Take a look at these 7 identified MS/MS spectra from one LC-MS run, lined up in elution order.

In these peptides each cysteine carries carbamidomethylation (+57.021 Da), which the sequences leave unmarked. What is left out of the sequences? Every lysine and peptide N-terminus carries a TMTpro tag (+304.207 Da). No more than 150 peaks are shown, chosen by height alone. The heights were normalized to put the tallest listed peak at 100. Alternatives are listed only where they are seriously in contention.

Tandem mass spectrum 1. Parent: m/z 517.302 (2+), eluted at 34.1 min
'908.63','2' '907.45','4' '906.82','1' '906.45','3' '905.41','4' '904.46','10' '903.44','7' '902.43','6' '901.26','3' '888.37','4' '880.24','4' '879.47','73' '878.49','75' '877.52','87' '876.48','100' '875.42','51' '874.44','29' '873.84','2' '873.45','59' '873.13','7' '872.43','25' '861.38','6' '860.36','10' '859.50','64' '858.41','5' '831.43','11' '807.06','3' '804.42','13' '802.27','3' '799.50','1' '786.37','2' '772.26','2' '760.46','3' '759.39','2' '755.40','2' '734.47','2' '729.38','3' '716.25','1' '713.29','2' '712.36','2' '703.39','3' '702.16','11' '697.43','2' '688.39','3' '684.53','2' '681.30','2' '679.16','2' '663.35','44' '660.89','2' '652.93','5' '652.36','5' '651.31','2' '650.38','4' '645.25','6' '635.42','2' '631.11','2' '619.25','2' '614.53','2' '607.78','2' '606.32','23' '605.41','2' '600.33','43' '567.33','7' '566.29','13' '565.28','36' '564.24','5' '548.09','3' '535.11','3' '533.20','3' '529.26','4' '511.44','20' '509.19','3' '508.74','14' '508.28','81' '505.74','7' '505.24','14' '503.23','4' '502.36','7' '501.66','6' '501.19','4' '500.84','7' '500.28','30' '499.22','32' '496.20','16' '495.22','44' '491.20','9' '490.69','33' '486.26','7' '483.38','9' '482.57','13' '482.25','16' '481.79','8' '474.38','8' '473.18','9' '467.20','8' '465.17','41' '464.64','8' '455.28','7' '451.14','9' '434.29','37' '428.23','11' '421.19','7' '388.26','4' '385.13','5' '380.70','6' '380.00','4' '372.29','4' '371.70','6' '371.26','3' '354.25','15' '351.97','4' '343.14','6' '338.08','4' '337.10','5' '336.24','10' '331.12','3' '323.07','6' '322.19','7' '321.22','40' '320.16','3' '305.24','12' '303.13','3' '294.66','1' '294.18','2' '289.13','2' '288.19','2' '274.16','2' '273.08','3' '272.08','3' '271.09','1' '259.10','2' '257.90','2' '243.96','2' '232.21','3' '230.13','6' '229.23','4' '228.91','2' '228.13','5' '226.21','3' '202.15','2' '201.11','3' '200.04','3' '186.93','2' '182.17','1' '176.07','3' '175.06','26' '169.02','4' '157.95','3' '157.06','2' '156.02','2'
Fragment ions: 175.06: y1; 354.25: y3-NH3; 371.26: y3; 428.23: y4; 434.29: b1; 505.24: b2; 508.28: parent-H2O^2; 529.26: y5; 600.33: y6; 606.32: b3; 663.35: b4; 760.46: b5; 831.43: a6; 859.50: b6; 860.36: b6 isotope
ID: EATGPVR 0.98
Share of listed intensity explained: 23%
Measured neutral mass: 1032.589 Da

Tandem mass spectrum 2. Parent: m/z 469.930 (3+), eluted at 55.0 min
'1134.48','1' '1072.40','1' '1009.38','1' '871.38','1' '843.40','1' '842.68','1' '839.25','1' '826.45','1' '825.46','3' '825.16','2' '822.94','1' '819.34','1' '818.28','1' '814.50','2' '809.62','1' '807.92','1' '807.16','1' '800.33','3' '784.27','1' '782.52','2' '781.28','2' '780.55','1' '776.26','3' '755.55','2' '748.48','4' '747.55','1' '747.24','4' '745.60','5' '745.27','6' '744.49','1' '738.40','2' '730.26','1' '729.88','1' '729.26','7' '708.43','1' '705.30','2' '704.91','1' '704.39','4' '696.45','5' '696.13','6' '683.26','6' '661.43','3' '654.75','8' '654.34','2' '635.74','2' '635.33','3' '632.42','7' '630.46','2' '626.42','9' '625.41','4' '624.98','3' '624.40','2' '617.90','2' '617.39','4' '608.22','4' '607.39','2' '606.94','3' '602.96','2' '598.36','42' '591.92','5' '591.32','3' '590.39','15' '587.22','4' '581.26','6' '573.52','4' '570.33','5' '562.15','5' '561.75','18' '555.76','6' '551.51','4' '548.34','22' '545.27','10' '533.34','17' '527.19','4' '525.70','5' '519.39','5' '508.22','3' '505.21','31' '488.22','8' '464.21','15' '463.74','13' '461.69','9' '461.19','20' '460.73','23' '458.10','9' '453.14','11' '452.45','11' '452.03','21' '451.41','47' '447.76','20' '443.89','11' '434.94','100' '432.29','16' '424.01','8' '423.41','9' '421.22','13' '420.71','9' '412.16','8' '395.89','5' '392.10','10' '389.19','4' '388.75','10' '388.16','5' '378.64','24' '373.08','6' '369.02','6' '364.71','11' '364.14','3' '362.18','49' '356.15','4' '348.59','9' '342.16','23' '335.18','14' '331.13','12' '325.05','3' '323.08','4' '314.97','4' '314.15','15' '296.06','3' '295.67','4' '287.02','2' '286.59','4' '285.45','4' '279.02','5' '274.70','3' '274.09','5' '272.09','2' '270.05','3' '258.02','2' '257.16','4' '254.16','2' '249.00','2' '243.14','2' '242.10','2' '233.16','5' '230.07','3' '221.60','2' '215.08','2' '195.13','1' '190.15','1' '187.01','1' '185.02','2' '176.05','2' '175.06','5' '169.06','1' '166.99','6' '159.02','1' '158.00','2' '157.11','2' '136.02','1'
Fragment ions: 175.06: y1; 274.09: y2; 388.75: b5^2; 423.41: b6-H2O^2; 432.29: b6^2; 452.03: b7-H2O^2; 460.73: b7^2; 464.21: parent-H2O^3; 488.22: y4; 519.39: b2; 545.27: y5; 590.39: b3; 591.32: b3 isotope; 632.42: y6; 661.43: b4; 747.24: y7
ID: LTAADSGDVVR 0.90
Share of listed intensity explained: 15%
Measured neutral mass: 1406.768 Da

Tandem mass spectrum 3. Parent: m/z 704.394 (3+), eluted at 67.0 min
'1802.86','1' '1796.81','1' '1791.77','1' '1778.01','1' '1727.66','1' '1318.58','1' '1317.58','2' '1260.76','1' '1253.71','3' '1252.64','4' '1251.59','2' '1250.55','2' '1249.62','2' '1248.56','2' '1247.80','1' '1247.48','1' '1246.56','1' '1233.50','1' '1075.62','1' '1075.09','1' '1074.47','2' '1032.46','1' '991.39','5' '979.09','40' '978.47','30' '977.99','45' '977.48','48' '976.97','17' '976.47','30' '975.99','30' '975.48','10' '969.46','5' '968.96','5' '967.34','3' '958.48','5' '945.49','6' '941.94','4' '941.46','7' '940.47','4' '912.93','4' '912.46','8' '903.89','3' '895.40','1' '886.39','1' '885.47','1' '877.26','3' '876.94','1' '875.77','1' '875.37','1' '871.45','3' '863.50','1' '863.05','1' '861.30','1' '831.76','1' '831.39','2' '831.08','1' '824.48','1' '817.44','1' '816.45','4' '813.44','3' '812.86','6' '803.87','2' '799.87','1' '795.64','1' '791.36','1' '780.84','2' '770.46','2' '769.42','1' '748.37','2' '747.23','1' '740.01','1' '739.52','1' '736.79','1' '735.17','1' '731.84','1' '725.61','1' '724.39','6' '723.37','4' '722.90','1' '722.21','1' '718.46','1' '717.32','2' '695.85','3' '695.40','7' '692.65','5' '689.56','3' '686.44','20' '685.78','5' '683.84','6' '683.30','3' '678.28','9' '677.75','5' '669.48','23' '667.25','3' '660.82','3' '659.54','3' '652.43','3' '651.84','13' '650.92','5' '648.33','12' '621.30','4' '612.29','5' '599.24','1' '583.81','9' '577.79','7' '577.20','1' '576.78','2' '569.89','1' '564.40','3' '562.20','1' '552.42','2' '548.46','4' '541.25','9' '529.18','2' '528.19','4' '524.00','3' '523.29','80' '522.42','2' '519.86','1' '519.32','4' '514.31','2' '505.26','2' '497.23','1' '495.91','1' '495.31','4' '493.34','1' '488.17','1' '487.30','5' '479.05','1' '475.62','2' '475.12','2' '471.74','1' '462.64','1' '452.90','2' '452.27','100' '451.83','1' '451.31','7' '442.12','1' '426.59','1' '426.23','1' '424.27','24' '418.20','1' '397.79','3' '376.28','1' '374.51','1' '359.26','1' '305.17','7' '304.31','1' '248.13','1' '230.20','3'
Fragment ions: 397.79: b2^2; 487.30: y4; 488.17: y4 isotope; 519.32: b4^2; 583.81: b5^2; 648.33: b6^2; 659.54: y11^2; 748.37: b8^2; 812.86: b9^2; 816.45: y7; 817.44: y7 isotope; 877.26: b10^2; 912.46: b11^2; 945.49: y8; 968.96: b12^2; 1074.47: y9; 1317.58: y11; 1318.58: y11 isotope
ID: GKGWEEVTEQAIR 0.90
Share of listed intensity explained: 9%
Measured neutral mass: 2110.160 Da

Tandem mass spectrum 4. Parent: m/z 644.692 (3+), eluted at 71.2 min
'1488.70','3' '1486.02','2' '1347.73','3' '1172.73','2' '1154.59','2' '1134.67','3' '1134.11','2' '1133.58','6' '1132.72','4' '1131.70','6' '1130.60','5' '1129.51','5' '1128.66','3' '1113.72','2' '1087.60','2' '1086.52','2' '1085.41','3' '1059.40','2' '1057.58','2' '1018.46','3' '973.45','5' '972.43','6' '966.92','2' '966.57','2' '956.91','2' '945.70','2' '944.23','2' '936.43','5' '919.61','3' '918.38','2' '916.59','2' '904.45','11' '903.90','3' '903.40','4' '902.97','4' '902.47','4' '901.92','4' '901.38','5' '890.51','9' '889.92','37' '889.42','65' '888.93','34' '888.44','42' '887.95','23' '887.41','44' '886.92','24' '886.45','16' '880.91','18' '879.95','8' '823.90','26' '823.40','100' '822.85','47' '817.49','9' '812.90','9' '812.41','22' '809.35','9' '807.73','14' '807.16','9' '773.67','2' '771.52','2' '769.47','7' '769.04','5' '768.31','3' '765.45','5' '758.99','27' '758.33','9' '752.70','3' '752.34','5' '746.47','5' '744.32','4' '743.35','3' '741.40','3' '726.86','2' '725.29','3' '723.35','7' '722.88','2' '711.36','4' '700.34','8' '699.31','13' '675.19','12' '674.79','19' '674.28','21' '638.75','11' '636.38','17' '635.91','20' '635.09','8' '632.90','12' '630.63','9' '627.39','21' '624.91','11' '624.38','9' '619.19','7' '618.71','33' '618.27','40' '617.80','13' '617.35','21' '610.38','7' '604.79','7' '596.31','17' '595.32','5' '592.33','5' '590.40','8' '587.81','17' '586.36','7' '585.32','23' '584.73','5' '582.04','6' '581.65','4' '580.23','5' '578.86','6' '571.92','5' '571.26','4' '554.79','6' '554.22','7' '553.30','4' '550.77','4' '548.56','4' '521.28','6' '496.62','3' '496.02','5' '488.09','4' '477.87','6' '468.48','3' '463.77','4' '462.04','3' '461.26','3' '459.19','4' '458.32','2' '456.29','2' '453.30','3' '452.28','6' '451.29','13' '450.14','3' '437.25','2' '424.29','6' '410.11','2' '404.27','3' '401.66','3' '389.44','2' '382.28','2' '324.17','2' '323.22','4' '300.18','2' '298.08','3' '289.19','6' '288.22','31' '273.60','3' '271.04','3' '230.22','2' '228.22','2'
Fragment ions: 288.22: y2; 458.32: y8^2; 461.26: b1; 585.32: y5; 586.36: y5 isotope; 617.35: b8^2; 638.75: parent-H2O^3; 674.28: b9^2; 699.31: y6; 700.34: y6 isotope; 758.33: b11^2; 823.40: b12^2; 972.43: y9; 1347.73: b9
ID: RIWSLGSENPAELR 0.90
Share of listed intensity explained: 18%
Measured neutral mass: 1931.054 Da

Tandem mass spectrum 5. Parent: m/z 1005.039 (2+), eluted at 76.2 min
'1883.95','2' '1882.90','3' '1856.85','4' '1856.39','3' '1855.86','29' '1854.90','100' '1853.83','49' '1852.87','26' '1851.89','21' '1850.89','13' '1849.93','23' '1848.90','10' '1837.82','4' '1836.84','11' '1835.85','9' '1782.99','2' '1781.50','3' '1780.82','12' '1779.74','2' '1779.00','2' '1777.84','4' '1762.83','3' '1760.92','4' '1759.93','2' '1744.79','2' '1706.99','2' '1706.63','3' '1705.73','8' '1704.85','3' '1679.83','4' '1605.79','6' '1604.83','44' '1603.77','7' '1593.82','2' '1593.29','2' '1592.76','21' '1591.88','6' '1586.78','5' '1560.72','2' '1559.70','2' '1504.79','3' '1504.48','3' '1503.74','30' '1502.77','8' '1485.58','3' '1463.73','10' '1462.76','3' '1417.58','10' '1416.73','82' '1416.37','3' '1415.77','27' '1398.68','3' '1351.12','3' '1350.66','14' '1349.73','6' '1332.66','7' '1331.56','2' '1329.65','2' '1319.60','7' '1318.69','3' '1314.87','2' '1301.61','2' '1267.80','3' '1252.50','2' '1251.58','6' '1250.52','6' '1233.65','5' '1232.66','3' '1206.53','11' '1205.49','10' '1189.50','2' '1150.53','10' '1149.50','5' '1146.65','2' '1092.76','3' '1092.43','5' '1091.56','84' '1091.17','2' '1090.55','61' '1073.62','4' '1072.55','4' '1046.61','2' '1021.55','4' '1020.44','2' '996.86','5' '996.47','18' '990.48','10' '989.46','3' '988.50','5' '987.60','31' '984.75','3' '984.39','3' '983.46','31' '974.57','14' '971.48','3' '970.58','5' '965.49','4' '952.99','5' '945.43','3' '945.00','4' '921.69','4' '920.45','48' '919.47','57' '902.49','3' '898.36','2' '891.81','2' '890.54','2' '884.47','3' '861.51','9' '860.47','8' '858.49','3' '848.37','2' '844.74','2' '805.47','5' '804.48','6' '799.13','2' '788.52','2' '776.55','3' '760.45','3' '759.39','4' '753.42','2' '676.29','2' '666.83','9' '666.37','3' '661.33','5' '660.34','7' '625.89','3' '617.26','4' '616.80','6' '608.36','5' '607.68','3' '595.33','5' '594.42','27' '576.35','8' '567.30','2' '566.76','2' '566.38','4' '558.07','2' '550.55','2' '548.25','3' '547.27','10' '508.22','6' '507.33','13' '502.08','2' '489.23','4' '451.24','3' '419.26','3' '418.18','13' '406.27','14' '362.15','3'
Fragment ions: 406.27: b1; 418.18: y4; 419.26: y4 isotope; 489.23: b2-H2O; 507.33: b2; 508.22: b2 isotope; 547.27: y5; 548.25: y5 isotope; 566.38: a3; 576.35: b3-H2O; 594.42: b3; 595.33: b3 isotope; 660.34: y6; 759.39: y7; 760.45: y7 isotope; 776.55: a5; 804.48: b5; 860.47: y8; 919.47: b6; 1072.55: y10-H2O; 1090.55: y10; 1149.50: b8; 1205.49: y11; 1232.66: b9-H2O; 1318.69: y12; 1349.73: b10; 1398.68: y13-NH3; 1415.77: y13; 1462.76: b11; 1502.77: y14; 1586.78: y15-NH3; 1591.88: b12; 1603.77: y15; 1759.93: b14-H2O
ID: TTSPLDTETVIESVGR 0.99
Share of listed intensity explained: 25%
Measured neutral mass: 2008.063 Da

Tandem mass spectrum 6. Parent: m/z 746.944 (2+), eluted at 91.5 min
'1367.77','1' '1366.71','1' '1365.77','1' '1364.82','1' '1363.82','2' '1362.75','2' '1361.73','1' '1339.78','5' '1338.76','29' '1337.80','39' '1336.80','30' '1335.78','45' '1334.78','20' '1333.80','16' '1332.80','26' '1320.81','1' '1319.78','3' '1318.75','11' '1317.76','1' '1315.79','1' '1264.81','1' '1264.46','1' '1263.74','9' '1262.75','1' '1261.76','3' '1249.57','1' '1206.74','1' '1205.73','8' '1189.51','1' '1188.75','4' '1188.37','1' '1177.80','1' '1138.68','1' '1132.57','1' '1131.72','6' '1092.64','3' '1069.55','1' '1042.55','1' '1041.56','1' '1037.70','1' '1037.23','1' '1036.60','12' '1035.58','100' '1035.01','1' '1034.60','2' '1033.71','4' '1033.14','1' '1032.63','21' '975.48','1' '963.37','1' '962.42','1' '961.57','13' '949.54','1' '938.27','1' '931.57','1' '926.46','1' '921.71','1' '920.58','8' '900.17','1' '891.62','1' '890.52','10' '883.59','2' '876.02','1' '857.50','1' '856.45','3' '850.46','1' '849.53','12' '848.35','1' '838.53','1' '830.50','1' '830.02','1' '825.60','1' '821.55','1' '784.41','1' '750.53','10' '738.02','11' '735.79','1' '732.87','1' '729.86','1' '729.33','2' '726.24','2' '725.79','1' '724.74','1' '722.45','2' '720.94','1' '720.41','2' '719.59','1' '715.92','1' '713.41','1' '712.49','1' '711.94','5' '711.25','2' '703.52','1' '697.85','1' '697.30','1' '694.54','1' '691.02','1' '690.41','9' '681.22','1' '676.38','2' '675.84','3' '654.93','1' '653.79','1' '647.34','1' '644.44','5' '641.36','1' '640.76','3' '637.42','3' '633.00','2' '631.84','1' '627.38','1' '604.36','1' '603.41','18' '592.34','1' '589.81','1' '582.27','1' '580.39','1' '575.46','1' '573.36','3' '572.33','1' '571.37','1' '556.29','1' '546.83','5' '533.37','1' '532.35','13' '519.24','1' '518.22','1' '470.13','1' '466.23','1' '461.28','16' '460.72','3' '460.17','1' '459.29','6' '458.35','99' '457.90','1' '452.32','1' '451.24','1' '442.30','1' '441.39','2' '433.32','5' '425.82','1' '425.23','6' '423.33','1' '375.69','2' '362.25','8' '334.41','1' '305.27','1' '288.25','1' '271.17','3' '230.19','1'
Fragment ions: 271.17: y2-NH3; 362.25: b1; 433.32: a2; 441.39: y4-NH3; 442.30: y4-NH3 isotope; 458.35: y4; 459.29: y4 isotope; 461.28: b2; 532.35: b3; 533.37: b3 isotope; 573.36: y5; 603.41: b4; 604.36: b4 isotope; 644.44: y6; 738.02: parent-H2O^2; 750.53: b5; 849.53: b6; 850.46: b6 isotope; 890.52: y8; 891.62: y8 isotope; 920.58: b7; 921.71: b7 isotope; 961.57: y9; 962.42: y9 isotope; 1032.63: y10; 1035.58: b8; 1036.60: b8 isotope; 1092.64: b9; 1131.72: y11; 1132.57: y11 isotope; 1205.73: b10; 1206.74: b10 isotope; 1318.75: b11; 1319.78: b11 isotope
ID: GVAAFVADGLIR 0.99
Share of listed intensity explained: 52%
Measured neutral mass: 1491.873 Da

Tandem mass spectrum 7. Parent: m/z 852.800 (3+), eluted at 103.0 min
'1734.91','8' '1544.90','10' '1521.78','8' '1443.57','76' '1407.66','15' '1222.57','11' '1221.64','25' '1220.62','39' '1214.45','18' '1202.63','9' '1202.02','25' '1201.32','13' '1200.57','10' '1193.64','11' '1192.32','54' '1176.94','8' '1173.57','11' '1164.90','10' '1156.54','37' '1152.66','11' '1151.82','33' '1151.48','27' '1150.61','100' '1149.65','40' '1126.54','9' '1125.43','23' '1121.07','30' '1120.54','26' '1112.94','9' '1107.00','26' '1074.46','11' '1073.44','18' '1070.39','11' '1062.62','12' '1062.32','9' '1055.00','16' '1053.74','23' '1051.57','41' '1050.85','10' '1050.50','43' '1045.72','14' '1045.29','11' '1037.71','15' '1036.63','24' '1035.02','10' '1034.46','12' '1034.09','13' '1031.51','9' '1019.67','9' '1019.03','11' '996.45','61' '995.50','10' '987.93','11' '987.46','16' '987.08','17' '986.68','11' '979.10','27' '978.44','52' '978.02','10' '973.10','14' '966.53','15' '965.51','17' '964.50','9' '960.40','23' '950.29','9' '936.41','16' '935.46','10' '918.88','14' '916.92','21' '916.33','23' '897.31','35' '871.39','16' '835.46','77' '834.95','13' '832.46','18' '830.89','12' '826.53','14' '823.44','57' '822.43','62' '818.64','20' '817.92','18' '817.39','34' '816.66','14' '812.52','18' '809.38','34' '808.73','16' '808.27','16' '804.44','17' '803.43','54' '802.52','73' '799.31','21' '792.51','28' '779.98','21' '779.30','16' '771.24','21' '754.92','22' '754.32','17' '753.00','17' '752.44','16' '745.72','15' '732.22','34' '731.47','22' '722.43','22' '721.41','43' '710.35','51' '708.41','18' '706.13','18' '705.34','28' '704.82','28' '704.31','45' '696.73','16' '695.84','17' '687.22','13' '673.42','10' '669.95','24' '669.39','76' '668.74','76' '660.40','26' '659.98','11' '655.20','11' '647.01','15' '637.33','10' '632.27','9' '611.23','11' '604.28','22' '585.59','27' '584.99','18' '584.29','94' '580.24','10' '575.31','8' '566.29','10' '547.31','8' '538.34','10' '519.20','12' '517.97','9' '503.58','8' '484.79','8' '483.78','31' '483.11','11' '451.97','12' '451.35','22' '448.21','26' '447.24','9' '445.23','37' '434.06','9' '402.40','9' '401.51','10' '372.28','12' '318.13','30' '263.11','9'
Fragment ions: 547.31: b2; 566.29: y6-H2O or y11-H2O^2; 575.31: y11^2; 584.29: y6; 660.40: b3; 704.31: b10^2 or y13^2; 721.41: y7; 722.43: y7 isotope; 731.47: b4; 802.52: b5; 822.43: y8; 935.46: y9; 965.51: b6; 987.08: b15^2; 1036.63: b7; 1037.71: b7 isotope; 1050.50: y10; 1062.32: y20^2 or b17-H2O^2; 1149.65: y11; 1150.61: b8; 1151.48: b8 isotope; 1156.54: b19^2; 1220.62: y12; 1221.64: y12 isotope; 1407.66: b10; 1734.91: b13
ID: ELIAAYANWAVDLTHPAAVAR 0.99
Share of listed intensity explained: 25%
Measured neutral mass: 2555.378 Da

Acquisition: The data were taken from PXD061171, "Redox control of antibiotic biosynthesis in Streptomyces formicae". Sample from Streptomyces formicae. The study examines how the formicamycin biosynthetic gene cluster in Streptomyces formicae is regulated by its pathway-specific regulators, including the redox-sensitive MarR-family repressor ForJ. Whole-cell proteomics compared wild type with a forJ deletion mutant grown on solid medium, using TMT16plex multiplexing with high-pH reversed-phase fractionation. The sample: material: whole-cell biomass; medium: SFM agar; time: 5 days growth. Digested with trypsin. Fragmentation was carried out by CID, with Orbitrap Eclipse as the instrument. Fragment m/z values are accurate only to about 0.5.